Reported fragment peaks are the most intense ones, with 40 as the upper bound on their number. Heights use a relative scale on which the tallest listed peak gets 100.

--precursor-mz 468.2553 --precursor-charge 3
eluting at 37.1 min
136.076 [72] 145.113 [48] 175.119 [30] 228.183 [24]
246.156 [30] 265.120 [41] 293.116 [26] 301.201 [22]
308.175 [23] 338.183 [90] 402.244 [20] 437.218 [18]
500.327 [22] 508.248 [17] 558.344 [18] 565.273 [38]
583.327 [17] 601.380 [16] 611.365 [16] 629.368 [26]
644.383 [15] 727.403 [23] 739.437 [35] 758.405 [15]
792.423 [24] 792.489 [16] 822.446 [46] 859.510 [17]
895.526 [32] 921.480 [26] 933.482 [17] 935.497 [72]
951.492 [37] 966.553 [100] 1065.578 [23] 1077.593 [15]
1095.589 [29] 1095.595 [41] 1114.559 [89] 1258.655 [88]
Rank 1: (+144.10)-YEAGVK(+144.10)EYR [confident, 99%]
Modified residues: an iTRAQ 4-plex tag on the N-terminus and an iTRAQ 4-plex tag on K6
Formula: C58[13C]6H99N15[15N]2O18
Calculated mass: 1401.7496 Da
Precursor mass error: -3.9 ppm
Share of listed intensity explained: 35%
Cleavages seen: 6 of 8
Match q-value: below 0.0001
Measured neutral mass: 1401.744 Da
Residues the ladder does not order: V5-E7
Matched peaks:
966.553	y7
338.183	y2
136.076	imm(Y)
565.273	b4
895.526	y6
175.119	y1
1095.589	y8
1065.578	b7
308.175	b1
437.218	b2
508.248	b3
1077.593	y8-H2O

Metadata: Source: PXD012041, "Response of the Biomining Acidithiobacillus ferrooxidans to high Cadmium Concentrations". This one is from Acidithiobacillus ferrooxidans ATCC 53993. The proteins had been digested by trypsin. The instrument used was TripleTOF 5600.